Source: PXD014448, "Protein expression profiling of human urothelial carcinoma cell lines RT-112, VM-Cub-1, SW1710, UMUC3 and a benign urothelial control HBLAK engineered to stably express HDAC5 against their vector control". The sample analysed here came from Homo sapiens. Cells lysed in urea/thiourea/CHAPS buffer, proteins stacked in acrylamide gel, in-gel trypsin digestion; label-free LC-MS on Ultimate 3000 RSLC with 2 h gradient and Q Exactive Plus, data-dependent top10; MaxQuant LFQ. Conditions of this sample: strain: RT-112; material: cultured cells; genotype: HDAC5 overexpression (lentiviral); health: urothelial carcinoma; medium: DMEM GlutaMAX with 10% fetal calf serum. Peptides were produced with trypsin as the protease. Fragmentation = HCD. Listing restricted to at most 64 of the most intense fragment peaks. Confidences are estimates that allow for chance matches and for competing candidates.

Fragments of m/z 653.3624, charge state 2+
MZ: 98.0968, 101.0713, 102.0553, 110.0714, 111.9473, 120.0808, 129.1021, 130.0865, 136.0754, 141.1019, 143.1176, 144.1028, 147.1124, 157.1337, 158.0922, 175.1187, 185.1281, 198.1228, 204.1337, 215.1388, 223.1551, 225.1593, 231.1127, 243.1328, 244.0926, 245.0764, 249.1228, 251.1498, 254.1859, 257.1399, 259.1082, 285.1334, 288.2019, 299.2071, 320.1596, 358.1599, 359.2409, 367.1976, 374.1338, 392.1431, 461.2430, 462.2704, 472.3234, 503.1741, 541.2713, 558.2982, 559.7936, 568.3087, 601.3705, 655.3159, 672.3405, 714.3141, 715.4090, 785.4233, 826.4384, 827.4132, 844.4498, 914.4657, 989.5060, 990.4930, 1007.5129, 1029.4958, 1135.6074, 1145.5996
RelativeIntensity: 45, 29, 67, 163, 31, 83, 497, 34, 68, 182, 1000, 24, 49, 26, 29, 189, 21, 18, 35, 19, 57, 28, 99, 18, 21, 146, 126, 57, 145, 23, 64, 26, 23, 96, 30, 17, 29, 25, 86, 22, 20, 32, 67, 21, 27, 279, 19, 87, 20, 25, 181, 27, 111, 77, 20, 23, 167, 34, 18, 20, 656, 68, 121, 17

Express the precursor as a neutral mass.
Neutral mass = 2 × (m/z − 1.00728) = 1304.710 Da.

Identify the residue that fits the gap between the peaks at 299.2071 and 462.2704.
The difference is 163.0633, which corresponds to tyrosine (Y), residue mass 163.0633.

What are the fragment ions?
175.12,y1
288.20,y2
359.24,y3
472.32,y4
601.37,y5
715.41,y6
844.45,y7
1007.51,y8
1135.61,y9
568.31,y9(2+)
299.21,b2
462.27,b3
158.09,y1-17
826.44,y7-18
989.51,y8-18
990.49,y8-17
559.79,y9-17(2+)
143.12,a1
157.13,internal LA-28
185.13,internal LA
215.14,internal EL-28
243.13,internal EL
244.09,internal EN
102.06,Imm-E
136.08,Imm-Y

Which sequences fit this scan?
(+57.02)-LKYENELALR
Estimated confidence: high
Next best: none found

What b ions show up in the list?
b2 and b3.